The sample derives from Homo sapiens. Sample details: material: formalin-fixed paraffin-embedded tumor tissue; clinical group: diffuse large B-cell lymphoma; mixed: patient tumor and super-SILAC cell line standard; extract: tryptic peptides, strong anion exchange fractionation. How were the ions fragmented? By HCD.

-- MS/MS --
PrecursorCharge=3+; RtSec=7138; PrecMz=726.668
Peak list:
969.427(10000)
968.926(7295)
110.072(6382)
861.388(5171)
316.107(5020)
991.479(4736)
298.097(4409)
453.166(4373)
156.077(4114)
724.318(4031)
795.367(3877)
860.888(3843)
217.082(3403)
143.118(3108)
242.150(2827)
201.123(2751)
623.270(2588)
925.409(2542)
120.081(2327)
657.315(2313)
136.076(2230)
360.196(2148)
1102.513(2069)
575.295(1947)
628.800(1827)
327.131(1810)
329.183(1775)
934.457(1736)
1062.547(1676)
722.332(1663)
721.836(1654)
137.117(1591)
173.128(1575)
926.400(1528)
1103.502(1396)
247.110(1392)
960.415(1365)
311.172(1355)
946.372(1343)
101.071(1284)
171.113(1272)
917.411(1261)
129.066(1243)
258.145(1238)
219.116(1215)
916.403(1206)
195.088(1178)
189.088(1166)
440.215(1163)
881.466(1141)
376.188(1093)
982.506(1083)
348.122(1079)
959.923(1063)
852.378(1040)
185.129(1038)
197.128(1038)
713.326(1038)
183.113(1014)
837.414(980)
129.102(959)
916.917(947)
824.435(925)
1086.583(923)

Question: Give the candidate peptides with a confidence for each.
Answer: AGISEMFEGHQGPITGIHC[Carbamidomethyl]H (very strong, 99%)

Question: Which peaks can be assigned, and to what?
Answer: 969.427 [y17++ M+1]; 968.926 [y17++]; 110.072 [immonium H]; 861.388 [y15++ M+1]; 316.107 [y2+]; 991.479 [y9+]; 298.097 [y2-H2O+]; 453.166 [y3+]; 156.077 [y1+]; 724.318 [y6+]; 795.367 [y14++]; 860.888 [y15++]; 217.082 [internal SE]; 143.118 [internal GI-CO]; 242.150 [b3+]; 201.123 [internal IS]; 623.270 [y5+]; 925.409 [y16++]; 120.081 [immonium F]; 657.315 [y12++]; 1102.513 [y10-NH3+]; 628.800 [y11++]; 329.183 [b4+]; 934.457 [y8+]; 722.332 [y13++ M+1]; 721.836 [y13++]; 173.128 [internal IS-CO]; 960.415 [y17-NH3++]; 311.172 [b4-H2O+]; 101.071 [a2+]; 171.113 [internal GI]; 129.066 [b2+]; 258.145 [internal GIS]; 916.403 [y16-H2O++]; 195.088 [internal GH]; 189.088 [internal SE-CO]; 440.215 [b5-H2O+]; 348.122 [internal SEM]; 959.923 [y17-H2O++]; 852.378 [y15-NH3++]; 713.326 [y13-NH3++]; 183.113 [internal IS-H2O]

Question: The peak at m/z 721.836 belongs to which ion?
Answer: m/z 721.836 represents y13++, namely the last 13 residues (EGHQGPITGIHCH), charge 2+.

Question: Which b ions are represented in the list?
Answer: b2, b3 and b4.